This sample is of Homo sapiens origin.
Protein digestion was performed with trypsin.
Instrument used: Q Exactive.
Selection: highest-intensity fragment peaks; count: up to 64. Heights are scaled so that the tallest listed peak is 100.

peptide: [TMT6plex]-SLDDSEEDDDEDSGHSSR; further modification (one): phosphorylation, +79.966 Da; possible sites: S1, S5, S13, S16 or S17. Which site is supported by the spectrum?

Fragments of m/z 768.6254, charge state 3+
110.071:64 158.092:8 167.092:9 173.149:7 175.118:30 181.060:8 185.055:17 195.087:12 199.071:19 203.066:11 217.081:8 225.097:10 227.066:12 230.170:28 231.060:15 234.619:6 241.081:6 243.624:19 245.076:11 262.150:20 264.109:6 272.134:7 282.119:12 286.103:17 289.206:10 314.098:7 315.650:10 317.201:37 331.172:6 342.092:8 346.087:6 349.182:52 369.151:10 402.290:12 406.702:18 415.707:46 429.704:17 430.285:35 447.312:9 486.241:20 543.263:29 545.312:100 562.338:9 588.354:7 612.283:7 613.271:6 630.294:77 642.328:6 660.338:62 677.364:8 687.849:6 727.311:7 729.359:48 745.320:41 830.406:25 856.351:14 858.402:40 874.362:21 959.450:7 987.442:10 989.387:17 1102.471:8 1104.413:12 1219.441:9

The modification is located at S5, i.e. [TMT6plex]-SLDDS[Phospho]EEDDDEDSGHSSR. The ions b1 at 317.201, b3 at 545.312 and b4 at 660.338 fit S5 and not S1. The fragment evidence, y6 at 630.294, y7 at 745.320 and y8 at 874.362, agrees with S5 but not with S13. What is seen for y3 at 349.182, y6 at 630.294 and y7 at 745.320 fits S5 and does not fit S16.

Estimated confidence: 99%
What each peak is: 175.12 [y1], 262.15 [y2], 349.18 [y3], 486.24 [y4], 243.62 [y4++], 543.26 [y5], 272.13 [y5++], 630.29 [y6], 315.65 [y6++], 745.32 [y7], 874.36 [y8], 989.39 [y9], 1104.41 [y10], 1219.44 [y11], 317.20 [b1], 430.29 [b2], 545.31 [b3], 660.34 [b4], 158.09 [y1-NH3], 331.17 [y3-H2O], 234.62 [y4-H2O++], 612.28 [y6-H2O], 613.27 [y6-NH3], 727.31 [y7-H2O], 856.35 [y8-H2O], 642.33 [b4-H2O], 729.36 [b5-H3PO4], 858.40 [b6-H3PO4], 987.44 [b7-H3PO4], 1102.47 [b8-H3PO4], 289.21 [a1], 402.29 [a2], 167.09 [int. GH-CO], 185.06 [int. DS-H2O], 195.09 [int. GH], 203.07 [int. DS], 217.08 [int. ED-CO], 225.10 [int. HS], 227.07 [int. ED-H2O], 231.06 [int. DD], 245.08 [int. ED], 264.11 [int. SGH-H2O], 282.12 [int. SGH], 346.09 [int. DDD], 369.15 [int. SGHS], 110.07 [Imm-H], 230.17 [cleaved tag]